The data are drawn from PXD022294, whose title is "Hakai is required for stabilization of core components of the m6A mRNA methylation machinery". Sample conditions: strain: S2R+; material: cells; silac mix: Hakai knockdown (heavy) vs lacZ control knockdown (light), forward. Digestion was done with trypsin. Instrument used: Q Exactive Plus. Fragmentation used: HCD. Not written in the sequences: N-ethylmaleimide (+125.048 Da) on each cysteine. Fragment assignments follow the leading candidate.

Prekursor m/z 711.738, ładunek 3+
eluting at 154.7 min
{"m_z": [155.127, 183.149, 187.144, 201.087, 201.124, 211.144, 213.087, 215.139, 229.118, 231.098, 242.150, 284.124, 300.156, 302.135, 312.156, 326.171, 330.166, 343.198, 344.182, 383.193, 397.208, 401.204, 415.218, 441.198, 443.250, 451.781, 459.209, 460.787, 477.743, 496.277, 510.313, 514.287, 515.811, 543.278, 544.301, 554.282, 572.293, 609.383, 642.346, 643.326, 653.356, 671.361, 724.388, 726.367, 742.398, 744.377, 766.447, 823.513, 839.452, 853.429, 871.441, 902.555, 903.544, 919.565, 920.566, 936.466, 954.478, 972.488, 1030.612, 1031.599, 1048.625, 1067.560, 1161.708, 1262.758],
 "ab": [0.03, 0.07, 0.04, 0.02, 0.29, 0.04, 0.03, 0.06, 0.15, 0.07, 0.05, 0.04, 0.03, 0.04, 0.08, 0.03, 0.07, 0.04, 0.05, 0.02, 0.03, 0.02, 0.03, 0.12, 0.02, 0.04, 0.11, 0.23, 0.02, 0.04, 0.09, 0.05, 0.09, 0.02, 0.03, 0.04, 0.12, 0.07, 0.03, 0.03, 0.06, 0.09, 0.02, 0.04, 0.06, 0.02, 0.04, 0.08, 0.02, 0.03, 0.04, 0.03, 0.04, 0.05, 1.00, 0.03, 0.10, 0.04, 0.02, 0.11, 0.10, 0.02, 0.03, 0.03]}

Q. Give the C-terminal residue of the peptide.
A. Residue: lysine (K).

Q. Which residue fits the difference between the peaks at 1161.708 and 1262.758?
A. Between the peaks lies a gap of 101.050, matching threonine (T), for which the residue mass is 101.048.

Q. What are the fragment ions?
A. y8 at 920.57; a2 at 201.12; y8²⁺ at 460.79; b2 at 229.12; b4-H2O at 441.20; b5 at 572.29; y9-NH3 at 1031.60; b4 at 459.21; b9-H2O at 954.48; y9 at 1048.63; y4 at 510.31; y9-H2O²⁺ at 515.81; b6 at 671.36; y7 at 823.51; b3-H2O at 312.16; y5 at 609.38; b3 at 330.17; PL-CO internal at 183.15; TE internal at 231.10; b6-H2O at 653.36; LT internal at 215.14; b7 at 742.40; LQ internal at 242.15; LTE internal at 344.18; b9 at 972.49; PL internal at 211.14; b5-H2O at 554.28; y8-NH3 at 903.54; LT-CO internal at 187.14; AET internal at 302.14; y8-H2O²⁺ at 451.78; TLQ internal at 343.20; b8 at 871.44; AET-H2O internal at 284.12; TE-H2O internal at 213.09; y10 at 1161.71; y11 at 1262.76; y8-H2O at 902.56; y1 at 155.13; LTE-H2O internal at 326.17; VAE internal at 300.16; AETL internal at 415.22; b8-H2O at 853.43; a5 at 544.30; AE internal at 201.09; VAET internal at 401.20; b7-H2O at 724.39; b10-H2O at 1067.56; TEIV internal at 443.25; y9-H2O at 1030.61

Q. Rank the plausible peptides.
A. DLTEIVAETLQPLTVNQIK(+8.01) (0.99)

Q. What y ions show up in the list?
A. y1, y4, y5, y7, y8, y9, y10 and y11.

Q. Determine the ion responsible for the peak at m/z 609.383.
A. At m/z 609.383: y5, corresponding to the last 5 residues (VNQIK), charge 1+.

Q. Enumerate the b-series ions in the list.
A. b2, b3, b4, b5, b6, b7, b8 and b9.

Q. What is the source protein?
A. serine--tRNA ligase (SerRS, Q9VQL1), residues 88 to 106.